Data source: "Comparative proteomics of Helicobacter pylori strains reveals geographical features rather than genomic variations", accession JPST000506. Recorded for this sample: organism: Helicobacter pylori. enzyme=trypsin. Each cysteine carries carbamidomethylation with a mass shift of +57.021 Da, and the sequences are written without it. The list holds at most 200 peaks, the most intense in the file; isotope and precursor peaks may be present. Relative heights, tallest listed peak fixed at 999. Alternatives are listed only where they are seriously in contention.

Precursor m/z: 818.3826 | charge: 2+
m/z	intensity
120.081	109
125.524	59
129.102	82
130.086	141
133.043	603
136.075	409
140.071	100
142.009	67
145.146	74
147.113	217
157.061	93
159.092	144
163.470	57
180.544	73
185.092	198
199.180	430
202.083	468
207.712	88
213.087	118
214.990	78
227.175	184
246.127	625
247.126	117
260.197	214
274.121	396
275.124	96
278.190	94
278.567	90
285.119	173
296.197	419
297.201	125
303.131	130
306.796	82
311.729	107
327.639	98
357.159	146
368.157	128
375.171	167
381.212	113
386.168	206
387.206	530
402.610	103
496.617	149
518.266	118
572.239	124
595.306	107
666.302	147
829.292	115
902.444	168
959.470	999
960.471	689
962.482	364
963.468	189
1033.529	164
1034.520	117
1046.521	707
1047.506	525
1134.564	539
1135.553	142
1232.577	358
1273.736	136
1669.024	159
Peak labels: y1 +K at 147.113, y3 +SF at 381.212, y4 +H at 518.266, y8 at 959.470, y9 +S at 1046.521, y10 +W at 1232.577, b2 +SN at 202.083, b3 +T at 303.131, y1-H2O at 129.102, y1-NH3 at 130.086, b3-H2O at 285.119, b4-H2O at 386.168, b5-H2O at 572.239, internal-PASWHS at 666.302, Imm-F at 120.081, Imm-W at 159.092, y8 isotope at 960.471
Call: SNTTWSPASWHSFK
Posterior probability: 0.99
Other candidates: -
Modifications: none
Formula: C75H102N20O22
Theoretical neutral mass: 1634.7478 Da
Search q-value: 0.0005
Observed mass: 1634.751 Da